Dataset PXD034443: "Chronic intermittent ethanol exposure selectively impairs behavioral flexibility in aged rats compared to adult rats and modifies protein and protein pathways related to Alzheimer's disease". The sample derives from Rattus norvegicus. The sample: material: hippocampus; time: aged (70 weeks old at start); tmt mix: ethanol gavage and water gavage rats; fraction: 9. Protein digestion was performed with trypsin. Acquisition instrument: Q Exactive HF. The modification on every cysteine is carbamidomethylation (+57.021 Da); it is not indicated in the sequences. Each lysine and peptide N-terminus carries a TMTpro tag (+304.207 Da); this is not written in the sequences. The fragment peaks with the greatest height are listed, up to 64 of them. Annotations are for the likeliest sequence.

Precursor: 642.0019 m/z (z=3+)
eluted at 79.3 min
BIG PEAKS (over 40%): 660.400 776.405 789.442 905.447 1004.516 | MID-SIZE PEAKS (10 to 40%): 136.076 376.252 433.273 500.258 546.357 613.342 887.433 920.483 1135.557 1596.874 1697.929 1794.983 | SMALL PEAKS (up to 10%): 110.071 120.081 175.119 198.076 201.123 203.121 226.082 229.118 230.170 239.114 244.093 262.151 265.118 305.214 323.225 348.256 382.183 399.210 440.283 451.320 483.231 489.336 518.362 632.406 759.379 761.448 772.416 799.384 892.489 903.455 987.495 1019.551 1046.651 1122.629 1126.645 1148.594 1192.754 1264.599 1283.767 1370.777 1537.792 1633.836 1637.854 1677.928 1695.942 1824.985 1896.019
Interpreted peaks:
  110.071 immonium H
  136.076 immonium Y
  175.119 y1+
  201.123 int(VE-CO)
  226.082 int(NE-H2O)
  229.118 int(VE)
  239.114 int(TH)
  244.093 int(NE)
  262.151 y2+
  305.214 cleaved tag
  348.256 a1+
  376.252 b1+
  382.183 y3-NH3+
  399.210 y3+
  433.273 b2+
  483.231 y4-NH3+
  500.258 y4+
  518.362 a3+
  546.357 b3+
  613.342 y5+
  632.406 a4+
  660.400 b4+
  759.379 y6-NH3+
  761.448 a5+
  772.416 b5-NH3+
  776.405 y6+
  789.442 b5+
  887.433 y7-H2O+
  892.489 a6+
  903.455 b6-NH3+
  905.447 y7+
  920.483 b6+
  987.495 y8-NH3+
  1004.516 y8+
  1019.551 b7+
  1135.557 y9+
  1148.594 b8+
  1264.599 y10+
Match: AGLNEMVEYITHSR
ID confidence: very high
Chemical formula: C77[13C]7H135N21[15N]2O26S; Mass error: -0.3 ppm; Matched intensity: 83%; Backbone bonds with an ion: 13 of 13; Order not fixed by the main ion series: none